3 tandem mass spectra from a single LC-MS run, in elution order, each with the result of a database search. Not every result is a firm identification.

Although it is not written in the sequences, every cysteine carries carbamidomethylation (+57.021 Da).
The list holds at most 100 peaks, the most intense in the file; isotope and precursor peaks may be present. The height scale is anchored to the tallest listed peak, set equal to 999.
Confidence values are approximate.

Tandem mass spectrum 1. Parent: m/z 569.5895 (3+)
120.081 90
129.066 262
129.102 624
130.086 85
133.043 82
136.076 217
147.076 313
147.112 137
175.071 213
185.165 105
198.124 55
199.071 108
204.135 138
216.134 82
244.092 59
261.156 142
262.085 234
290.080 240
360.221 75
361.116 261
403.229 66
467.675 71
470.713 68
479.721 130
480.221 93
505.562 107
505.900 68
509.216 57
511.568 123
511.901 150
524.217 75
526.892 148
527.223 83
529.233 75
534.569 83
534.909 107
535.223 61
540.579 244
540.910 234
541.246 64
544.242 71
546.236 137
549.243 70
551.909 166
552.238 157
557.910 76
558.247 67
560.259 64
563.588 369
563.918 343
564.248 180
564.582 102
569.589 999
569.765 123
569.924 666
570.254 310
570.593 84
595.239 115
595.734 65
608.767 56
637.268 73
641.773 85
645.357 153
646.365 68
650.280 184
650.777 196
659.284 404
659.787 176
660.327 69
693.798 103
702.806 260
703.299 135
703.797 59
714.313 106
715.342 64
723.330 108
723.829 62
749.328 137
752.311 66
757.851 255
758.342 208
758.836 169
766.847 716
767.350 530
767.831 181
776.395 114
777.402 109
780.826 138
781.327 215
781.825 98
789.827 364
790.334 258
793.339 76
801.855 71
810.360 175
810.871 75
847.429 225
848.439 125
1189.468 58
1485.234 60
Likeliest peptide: no confident match

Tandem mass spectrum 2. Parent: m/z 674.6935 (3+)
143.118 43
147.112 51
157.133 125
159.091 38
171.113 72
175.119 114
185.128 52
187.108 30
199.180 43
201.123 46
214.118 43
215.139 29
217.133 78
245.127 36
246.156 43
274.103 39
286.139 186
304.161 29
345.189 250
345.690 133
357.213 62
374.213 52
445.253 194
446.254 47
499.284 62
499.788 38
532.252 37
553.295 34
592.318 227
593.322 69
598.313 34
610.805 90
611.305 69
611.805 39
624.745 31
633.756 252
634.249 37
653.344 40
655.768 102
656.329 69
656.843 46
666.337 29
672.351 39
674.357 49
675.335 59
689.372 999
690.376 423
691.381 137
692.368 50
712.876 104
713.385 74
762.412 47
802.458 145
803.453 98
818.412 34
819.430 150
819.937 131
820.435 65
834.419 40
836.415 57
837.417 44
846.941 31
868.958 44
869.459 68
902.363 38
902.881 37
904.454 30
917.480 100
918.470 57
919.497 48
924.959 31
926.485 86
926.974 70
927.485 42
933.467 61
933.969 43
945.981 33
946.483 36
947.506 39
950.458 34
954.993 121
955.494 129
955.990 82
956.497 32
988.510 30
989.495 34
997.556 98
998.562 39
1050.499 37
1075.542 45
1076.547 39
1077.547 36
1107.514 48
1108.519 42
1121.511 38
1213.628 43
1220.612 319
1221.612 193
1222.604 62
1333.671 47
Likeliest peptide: unassigned

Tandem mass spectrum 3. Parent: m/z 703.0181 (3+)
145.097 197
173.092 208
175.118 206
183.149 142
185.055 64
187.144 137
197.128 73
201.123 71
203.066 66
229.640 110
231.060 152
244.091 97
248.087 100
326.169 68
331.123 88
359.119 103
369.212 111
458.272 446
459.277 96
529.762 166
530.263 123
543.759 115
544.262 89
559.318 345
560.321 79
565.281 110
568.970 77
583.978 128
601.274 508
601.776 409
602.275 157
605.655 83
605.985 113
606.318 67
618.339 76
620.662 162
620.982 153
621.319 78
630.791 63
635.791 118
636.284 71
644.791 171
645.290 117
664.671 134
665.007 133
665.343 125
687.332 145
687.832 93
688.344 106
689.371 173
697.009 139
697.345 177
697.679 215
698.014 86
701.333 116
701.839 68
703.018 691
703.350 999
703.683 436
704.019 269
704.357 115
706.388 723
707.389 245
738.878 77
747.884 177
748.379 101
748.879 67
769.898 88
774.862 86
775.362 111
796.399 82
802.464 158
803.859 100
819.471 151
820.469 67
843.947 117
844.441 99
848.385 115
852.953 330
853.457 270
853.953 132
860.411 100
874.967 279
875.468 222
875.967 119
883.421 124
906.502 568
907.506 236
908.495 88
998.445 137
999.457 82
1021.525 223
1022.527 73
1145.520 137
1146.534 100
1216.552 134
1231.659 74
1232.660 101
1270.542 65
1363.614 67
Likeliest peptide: unassigned

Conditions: The sample analysed here came from Bacillus atrophaeus ATCC 9372. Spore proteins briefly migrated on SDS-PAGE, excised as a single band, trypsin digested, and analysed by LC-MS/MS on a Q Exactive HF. Sample details: strain: ATCC 9372; material: spores; extract: SDS-PAGE single band, trypsin digest. Protein cleavage by trypsin. The experiment used Q Exactive HF as its mass spectrometer.